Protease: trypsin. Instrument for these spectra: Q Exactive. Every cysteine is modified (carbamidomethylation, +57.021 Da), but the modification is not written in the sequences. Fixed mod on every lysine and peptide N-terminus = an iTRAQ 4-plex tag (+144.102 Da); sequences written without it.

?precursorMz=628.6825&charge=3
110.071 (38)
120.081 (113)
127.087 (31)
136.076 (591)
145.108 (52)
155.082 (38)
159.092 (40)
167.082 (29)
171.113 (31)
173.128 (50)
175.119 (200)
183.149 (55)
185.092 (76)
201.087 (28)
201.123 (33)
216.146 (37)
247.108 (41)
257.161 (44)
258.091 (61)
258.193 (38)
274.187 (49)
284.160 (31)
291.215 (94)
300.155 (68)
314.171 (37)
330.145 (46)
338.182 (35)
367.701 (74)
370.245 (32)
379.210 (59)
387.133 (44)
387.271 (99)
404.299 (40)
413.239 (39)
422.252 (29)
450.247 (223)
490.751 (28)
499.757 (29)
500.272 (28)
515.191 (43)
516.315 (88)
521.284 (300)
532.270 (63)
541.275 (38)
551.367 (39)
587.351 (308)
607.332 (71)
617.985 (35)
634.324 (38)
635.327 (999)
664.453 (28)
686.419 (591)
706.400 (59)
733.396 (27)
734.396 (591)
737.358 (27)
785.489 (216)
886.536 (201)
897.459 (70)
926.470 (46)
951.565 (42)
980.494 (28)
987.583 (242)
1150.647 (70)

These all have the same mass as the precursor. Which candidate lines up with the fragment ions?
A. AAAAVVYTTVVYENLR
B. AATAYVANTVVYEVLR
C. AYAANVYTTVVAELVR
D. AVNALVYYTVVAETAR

Answer: C
The counts of b and y ions that match are 2 for A, 4 for B, 17 for C and 2 for D.

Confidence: very strong, 99%
Assignments: 136.08: immonium Y, 145.11: whole tag, 171.11: internal VA, 173.13: internal TV-CO, 175.12: y(1), 201.09: internal AE, 201.12: internal TV, 216.15: b(1), 257.16: y(2)-NH3, 274.19: y(2), 300.16: internal VAE, 314.17: internal AEL, 370.25: y(3)-NH3, 379.21: b(2), 387.27: y(3), 413.24: internal VAEL, 422.25: a(3), 450.25: b(3), 516.32: y(4), 521.28: b(4), 587.35: y(5), 607.33: a(5), 635.33: b(5), 686.42: y(6), 706.40: a(6), 734.40: b(6), 785.49: y(7), 886.54: y(8), 897.46: b(7), 980.49: b(8)-H2O, 987.58: y(9), 1150.65: y(10)